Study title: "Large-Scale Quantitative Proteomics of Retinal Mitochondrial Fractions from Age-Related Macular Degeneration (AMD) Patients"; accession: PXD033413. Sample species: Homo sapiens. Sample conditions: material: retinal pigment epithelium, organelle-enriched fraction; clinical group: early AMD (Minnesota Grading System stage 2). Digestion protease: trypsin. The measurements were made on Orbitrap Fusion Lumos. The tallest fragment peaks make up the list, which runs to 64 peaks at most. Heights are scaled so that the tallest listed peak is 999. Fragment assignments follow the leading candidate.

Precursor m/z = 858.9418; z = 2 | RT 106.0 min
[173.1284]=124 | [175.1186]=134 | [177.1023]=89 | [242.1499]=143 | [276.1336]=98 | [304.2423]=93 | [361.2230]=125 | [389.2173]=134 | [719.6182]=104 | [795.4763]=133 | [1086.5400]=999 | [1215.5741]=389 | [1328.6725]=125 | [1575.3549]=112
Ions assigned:
  175.1186 y1
  1086.5400 y10
  1215.5741 y11
  1328.6725 y12
  242.1499 b3
  389.2173 b4
  361.2230 a4
  276.1336 internal-AGF
Likeliest peptide: LAGFIEPGETIEDAVR - 90%
Formula: C76H121N19O26
Theoretical neutral mass: 1715.8730 Da
Explained intensity: 77%
Bonds covered: 5 of 15
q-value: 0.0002
Cleavage: one end was not made by the enzyme
Order not fixed by the main ion series: L1-G3, P7-V15